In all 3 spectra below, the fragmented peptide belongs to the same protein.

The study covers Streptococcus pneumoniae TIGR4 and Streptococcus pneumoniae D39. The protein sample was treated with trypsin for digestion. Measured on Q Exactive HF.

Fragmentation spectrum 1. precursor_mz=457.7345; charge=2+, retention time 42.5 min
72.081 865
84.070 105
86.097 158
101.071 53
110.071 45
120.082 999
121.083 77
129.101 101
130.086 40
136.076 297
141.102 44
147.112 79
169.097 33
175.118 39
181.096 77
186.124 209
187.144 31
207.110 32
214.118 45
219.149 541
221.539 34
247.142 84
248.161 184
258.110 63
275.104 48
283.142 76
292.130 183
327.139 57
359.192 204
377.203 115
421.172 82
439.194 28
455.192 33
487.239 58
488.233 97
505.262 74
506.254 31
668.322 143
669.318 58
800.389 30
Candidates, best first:
1. VFYQETK (confidence 99%)
Interpreted peaks: 72.081 Imm-V, 101.071 Imm-Q, 120.082 Imm-F, 121.083 Imm-F iso1, 129.101 y1-H2O, 130.086 y1-NH3, 136.076 Imm-Y, 147.112 y1, 219.149 a2, 247.142 b2, 248.161 y2, 258.110 internal QE, 292.130 internal YQ, 359.192 y3-H2O, 377.203 y3, 421.172 internal YQE, 439.194 internal FYQ, 488.233 y4-NH3, 505.262 y4, 668.322 y5

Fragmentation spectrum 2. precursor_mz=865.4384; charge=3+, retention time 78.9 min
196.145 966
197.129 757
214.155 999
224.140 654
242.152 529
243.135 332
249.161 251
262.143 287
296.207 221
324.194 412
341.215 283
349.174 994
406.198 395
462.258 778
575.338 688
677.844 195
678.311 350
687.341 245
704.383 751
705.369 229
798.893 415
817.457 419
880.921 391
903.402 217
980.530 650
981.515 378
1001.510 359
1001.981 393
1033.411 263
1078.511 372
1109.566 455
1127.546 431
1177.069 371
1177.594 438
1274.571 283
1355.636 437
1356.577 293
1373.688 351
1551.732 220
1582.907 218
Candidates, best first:
1. QLVEENRPEYNIEYIELLSDK (confidence 99%)
Interpreted peaks: 214.155 a2, 224.140 b2-H2O, 242.152 b2, 243.135 internal IE, 262.143 y2, 324.194 b3-NH3, 341.215 b3, 349.174 y3, 406.198 internal IEY, 462.258 y4, 575.338 y5, 678.311 b11-NH3^2, 704.383 y6, 798.893 b13-H2O^2, 817.457 y7, 880.921 b14-NH3^2, 980.530 y8, 1001.981 b16-NH3^2, 1078.511 b9-NH3, 1109.566 y9, 1127.546 y18^2, 1177.069 y19^2, 1355.636 b11-NH3

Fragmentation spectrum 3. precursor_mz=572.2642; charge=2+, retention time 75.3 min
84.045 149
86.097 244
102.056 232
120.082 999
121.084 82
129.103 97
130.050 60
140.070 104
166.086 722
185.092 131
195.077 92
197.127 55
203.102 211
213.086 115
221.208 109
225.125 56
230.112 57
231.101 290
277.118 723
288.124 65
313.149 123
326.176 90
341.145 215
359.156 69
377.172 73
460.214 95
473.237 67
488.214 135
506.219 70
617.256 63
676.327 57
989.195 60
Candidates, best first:
1. ETGAFEITEF (confidence 99%)
Interpreted peaks: 84.045 Imm-E-H2O, 86.097 Imm-L/I, 102.056 a1, 120.082 Imm-F, 121.084 Imm-F iso1, 166.086 y1, 203.102 a2, 213.086 b2-H2O, 230.112 internal TGA, 231.101 b2, 277.118 y2-H2O, 288.124 b3, 341.145 b4-H2O, 359.156 b4, 488.214 b5-H2O, 506.219 b5, 617.256 b6-H2O

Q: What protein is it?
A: DNA-directed RNA polymerase subunit epsilon (rpoY, Q04MU7, Streptococcus pneumoniae).

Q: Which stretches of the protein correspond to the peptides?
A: VFYQETK (5-11), QLVEENRPEYNIEYIELLSDK (41-61), ETGAFEITEF (68-77).

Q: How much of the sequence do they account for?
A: A total of 38 of 77 residues (49%).